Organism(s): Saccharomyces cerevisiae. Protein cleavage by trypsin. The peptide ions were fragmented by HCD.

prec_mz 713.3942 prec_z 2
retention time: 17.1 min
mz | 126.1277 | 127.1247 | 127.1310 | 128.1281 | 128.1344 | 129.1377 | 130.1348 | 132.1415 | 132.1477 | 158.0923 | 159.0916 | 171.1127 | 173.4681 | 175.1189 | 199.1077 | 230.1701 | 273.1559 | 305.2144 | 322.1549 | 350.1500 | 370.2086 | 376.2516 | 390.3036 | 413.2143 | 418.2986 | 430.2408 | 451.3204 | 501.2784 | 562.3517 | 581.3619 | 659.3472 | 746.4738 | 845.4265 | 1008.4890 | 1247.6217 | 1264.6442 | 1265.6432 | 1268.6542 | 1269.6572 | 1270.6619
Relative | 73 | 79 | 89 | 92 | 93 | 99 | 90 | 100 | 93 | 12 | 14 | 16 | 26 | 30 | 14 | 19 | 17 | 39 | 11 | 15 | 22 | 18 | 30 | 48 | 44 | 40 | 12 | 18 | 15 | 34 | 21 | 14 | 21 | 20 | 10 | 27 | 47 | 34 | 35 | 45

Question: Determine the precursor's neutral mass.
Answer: Applying (m/z − 1.00728) × 2 yields 1424.774 Da.

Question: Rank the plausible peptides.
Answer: [iTRAQ8plex]-LYWGTAPTGR
Confidence: 99%

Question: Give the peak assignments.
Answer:
m/z 158.0923: y1-NH3
m/z 159.0916: Imm-W
m/z 175.1189: y1
m/z 305.2144: tag ion
m/z 390.3036: a1
m/z 413.2143: y4-NH3
m/z 418.2986: b1
m/z 430.2408: y4
m/z 501.2784: y5
m/z 581.3619: b2
m/z 659.3472: y7
m/z 845.4265: y8
m/z 1008.4890: y9